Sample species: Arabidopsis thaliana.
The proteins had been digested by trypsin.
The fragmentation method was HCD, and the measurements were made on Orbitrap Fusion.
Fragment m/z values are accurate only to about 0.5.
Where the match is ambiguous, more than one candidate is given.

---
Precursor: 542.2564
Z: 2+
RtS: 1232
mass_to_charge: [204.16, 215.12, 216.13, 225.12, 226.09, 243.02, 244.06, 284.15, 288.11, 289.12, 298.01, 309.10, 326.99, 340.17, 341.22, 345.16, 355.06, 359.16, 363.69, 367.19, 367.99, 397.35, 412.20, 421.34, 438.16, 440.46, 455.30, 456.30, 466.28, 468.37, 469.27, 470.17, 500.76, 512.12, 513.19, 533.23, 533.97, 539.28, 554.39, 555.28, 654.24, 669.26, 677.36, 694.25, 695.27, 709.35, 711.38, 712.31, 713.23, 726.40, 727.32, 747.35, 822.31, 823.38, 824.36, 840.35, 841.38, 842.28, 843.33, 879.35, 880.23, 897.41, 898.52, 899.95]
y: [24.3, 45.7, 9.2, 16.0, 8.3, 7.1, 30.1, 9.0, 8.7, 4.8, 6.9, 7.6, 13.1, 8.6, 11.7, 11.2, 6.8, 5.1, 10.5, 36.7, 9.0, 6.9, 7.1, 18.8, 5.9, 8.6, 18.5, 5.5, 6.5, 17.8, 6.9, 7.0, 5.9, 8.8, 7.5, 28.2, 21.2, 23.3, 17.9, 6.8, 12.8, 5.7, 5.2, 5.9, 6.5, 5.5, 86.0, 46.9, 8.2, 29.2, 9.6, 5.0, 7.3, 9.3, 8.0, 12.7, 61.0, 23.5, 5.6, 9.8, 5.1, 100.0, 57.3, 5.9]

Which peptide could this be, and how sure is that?
- ELDGDVNGHK: almost certain

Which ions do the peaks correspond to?
a2: 215.12
b2-H2O: 225.12
y2: 284.15
b3-H2O: 340.17
y3: 341.22
y7^2+: 363.69
b4-H2O: 397.35
y8^2+: 421.34
y4-NH3: 438.16
y4: 455.30
y4 iso1: 456.30
p-H2O^2+: 533.23
y5: 554.39
y5 iso1: 555.28
y7-NH3: 709.35
y7: 726.40
y7 iso1: 727.32
y8-H2O: 823.38
y8: 841.38
y8 iso1: 842.28

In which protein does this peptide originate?
Green fluorescent protein (GFP, P42212, Aequorea victoria), residues 17 to 26.

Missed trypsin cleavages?
Zero.

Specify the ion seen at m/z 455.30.
The ion y4 gives the peak at m/z 455.30; it corresponds to the last 4 residues (NGHK), charge 1+.